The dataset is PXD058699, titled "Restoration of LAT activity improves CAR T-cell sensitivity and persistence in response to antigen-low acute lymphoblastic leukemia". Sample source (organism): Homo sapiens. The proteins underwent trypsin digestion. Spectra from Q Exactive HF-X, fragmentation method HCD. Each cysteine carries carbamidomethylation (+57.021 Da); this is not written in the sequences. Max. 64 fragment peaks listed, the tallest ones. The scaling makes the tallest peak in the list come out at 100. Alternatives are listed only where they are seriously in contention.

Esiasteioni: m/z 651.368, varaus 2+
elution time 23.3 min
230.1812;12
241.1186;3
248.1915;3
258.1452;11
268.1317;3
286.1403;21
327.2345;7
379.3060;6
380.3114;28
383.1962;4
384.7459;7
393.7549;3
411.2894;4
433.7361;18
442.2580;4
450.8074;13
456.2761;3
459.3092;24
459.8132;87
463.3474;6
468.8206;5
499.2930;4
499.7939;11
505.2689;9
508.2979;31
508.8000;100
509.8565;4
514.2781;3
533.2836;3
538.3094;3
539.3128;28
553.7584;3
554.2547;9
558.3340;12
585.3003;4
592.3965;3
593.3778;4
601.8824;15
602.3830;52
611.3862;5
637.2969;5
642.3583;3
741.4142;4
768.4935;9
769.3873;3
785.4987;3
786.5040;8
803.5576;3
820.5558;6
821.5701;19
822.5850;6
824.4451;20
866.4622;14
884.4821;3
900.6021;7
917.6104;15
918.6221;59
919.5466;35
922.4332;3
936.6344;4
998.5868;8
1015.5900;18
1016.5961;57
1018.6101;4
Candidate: GEVPPK[Label:2H(4)]ET[Phospho]PK[Label:2H(4)]K[Label:2H(4)]
ID confidence: high, 99%
Modified residues: a SILAC label on K6, phosphorylation on T8, a SILAC label on K10 and a SILAC label on K11
Theoretical neutral mass: 1300.7181 Da
Explained intensity: 64%
Organism: Homo sapiens
Neutral mass: 1300.721 Da
Residues whose order the peaks leave open: G1-E2, P5-E7, P9-K11
Marked peaks:
230.1812;12 "internal PK[Label:2H(4)]"
241.1186;3 "unassigned"
248.1915;3 "unassigned"
258.1452;11 "a3+"
268.1317;3 "b3-H2O+"
286.1403;21 "b3+"
327.2345;7 "internal PPK[Label:2H(4)]"
379.3060;6 "unassigned"
380.3114;28 "y3+"
383.1962;4 "b4+"
384.7459;7 "unassigned"
393.7549;3 "unassigned"
411.2894;4 "y7-H3PO4++"
433.7361;18 "unassigned"
442.2580;4 "unassigned"
450.8074;13 "unassigned"
456.2761;3 "internal PPK[Label:2H(4)]E"
459.3092;24 "unassigned"
459.8132;87 "y8-H3PO4++"
463.3474;6 "y4-H3PO4+"
468.8206;5 "unassigned"
499.2930;4 "unassigned"
499.7939;11 "y8-H2O++"
505.2689;9 "unassigned"
508.2979;31 "unassigned"
508.8000;100 "y8++"
509.8565;4 "unassigned"
514.2781;3 "unassigned"
533.2836;3 "unassigned"
538.3094;3 "unassigned"
539.3128;28 "unassigned"
553.7584;3 "unassigned"
554.2547;9 "unassigned"
558.3340;12 "y9++"
585.3003;4 "unassigned"
592.3965;3 "y5-H3PO4+"
593.3778;4 "unassigned"
601.8824;15 "unassigned"
602.3830;52 "prec-H3PO4++"
611.3862;5 "unassigned"
637.2969;5 "unassigned"
642.3583;3 "prec-H2O++"
741.4142;4 "b7+"
768.4935;9 "unassigned"
769.3873;3 "unassigned"
785.4987;3 "unassigned"
786.5040;8 "unassigned"
803.5576;3 "unassigned"
820.5558;6 "unassigned"
821.5701;19 "y7-H3PO4+"
822.5850;6 "unassigned"
824.4451;20 "b8-H3PO4+"
866.4622;14 "unassigned"
884.4821;3 "unassigned"
900.6021;7 "unassigned"
917.6104;15 "unassigned"
918.6221;59 "y8-H3PO4+"
919.5466;35 "y7+"
922.4332;3 "b8+"
936.6344;4 "unassigned"
998.5868;8 "y8-H2O+"
1015.5900;18 "unassigned"
1016.5961;57 "y8+"
1018.6101;4 "unassigned"